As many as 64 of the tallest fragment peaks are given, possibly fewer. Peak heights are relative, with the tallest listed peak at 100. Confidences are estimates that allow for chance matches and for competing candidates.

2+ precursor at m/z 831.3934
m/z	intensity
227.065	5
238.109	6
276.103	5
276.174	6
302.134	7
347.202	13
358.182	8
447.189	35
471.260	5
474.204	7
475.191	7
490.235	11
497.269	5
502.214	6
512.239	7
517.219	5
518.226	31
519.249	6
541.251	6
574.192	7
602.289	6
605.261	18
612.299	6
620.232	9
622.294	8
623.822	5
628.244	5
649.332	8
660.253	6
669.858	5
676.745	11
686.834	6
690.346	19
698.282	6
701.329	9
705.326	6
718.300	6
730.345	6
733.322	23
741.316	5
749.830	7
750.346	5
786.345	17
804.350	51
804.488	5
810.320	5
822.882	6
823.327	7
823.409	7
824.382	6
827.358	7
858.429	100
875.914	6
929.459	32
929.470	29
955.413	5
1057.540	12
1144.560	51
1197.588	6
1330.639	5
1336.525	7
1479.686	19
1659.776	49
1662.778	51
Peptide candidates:
  ALM(+15.99)DASQAPADDIATR | secure
Elemental formula: C67H112N20O27S
Intensity explained: 52%
Protein's organism: Caulobacter vibrioides
Stretches of unproven order: A1-M3, P9-A10, D11-I13, A14-R16
Marked peaks: 347.20 -> y3; 690.35 -> y6; 858.43 -> y8; 929.47 -> y9; 1057.54 -> y10; 1144.56 -> y11; 1330.64 -> y13; 447.19 -> b4; 518.23 -> b5; 605.26 -> b6; 733.32 -> b7; 804.35 -> b8; 1197.59 -> y12-H2O; 786.35 -> b8-H2O; 955.41 -> b10-NH3; 490.24 -> a5; 705.33 -> a7; 822.88 -> parent-NH3 2+; 512.24 -> PADDI internal

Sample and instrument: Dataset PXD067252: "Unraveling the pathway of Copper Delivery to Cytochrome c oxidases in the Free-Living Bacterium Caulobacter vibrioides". Species: Caulobacter vibrioides NA1000. Recorded for this sample: strain: NA1000; material: whole cells. Proteolytic enzyme: trypsin. Mass spectrometer: timsTOF Pro.